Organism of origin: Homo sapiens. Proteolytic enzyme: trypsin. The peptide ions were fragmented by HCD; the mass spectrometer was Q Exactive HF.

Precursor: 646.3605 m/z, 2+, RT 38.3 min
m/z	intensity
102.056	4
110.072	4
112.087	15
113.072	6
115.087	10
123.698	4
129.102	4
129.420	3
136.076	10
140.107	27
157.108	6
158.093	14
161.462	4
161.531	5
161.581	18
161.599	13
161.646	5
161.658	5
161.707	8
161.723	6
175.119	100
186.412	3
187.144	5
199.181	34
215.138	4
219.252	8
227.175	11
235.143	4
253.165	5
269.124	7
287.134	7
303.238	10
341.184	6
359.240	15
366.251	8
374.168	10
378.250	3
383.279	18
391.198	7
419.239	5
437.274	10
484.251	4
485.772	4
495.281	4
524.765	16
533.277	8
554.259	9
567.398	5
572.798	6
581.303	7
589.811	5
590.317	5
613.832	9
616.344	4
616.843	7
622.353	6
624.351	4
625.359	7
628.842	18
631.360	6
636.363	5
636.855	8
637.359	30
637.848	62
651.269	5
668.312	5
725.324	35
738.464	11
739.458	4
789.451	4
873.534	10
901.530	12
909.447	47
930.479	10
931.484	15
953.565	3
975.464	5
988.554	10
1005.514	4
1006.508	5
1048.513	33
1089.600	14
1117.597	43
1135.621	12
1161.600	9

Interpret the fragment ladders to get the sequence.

With m/z 646.3605 and charge 2+, the precursor has a neutral mass of 1290.706 Da.

y ladder as read from the C-terminus, with water plus a proton (19.018) as the base:
y1 175.119: +156.101 = R
y3 391.198: +216.079 = possibly C + L/I, or D + T, or E + S (order not shown)
y4 554.259: +163.061 = Y
y5 668.312: +114.053 = N
y6 725.324: +57.012 = G
y(n) 909.447: +184.123 = possibly A + L/I (order not shown)
MH+ exceeds the last y ion by 382.27, corresponding to residues left unassigned

Reading the b ions from the N-terminus, with a proton (1.007) as the start:
b2 227.175: +226.168 = maybe L/I + L/I
b3 383.279: +156.104 = R
b(n) 567.398: +184.119 = possibly A + L/I (order not shown)
b(n) 738.464: +171.066 = possibly G + N (order not shown)
b(n) 901.530: +163.066 = Y
b(n) 988.554: +87.024 = S
b(n) 1117.597: +129.043 = E
Gap from the last b ion to MH+ - H2O: 156.11 = R

The steps fix (226.168 Da)R(184.119 Da)GNYSER, where a mass stands for residues that they leave open.

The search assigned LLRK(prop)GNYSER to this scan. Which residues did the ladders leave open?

226.168 = LL (calculated 226.168)
184.119 = K(prop) (calculated 184.121)
Peptide mass: 1290.704 Da (calculated).

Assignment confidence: highly likely, 90%
Interpreted peaks: 102.06 immonium E | 112.09 immonium R-17 | 136.08 immonium Y | 157.11 y1-18 | 158.09 y1-17 | 175.12 y1 | 199.18 a2 | 227.18 b2 | 287.13 y2-17 | 366.25 b3-17 | 374.17 y3-17 | 383.28 b3 | 391.20 y3 | 485.77 b8-18^2+ | 524.77 y8-17^2+ | 533.28 y8^2+ | 554.26 y4 | 567.40 b4 | 581.30 y9-17^2+ | 589.81 y9^2+ | 590.32 y9^2+ isotope | 637.36 prec-18^2+ | 637.85 prec-17^2+ | 651.27 y5-17 | 668.31 y5 | 725.32 y6 | 738.46 b6 | 873.53 a7 | 901.53 b7 | 909.45 y7 | 988.55 b8 | 1048.51 y8-17 | 1117.60 b9 | 1161.60 y9-17